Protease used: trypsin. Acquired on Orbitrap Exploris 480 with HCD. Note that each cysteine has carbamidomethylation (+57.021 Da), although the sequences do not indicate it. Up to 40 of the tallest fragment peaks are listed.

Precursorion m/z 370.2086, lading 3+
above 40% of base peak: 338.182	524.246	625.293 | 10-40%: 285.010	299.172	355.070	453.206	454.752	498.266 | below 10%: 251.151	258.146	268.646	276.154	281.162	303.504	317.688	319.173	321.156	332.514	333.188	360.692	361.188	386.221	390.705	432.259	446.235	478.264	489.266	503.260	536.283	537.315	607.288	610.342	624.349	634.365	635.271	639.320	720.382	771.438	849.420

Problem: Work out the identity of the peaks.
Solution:
y2+ +EK: 276.154
y6+: 771.438
y6++: 386.221
y7++ +H: 454.752
y7+++: 303.504
y8++ +S: 498.266
y8+++: 332.514
b3+ +LSH: 338.182
y2-H2O+: 258.146
y7-NH3++: 446.235
y8-H2O++: 489.266

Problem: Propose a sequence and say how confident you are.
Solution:
- LSHLRPEEK (0.99)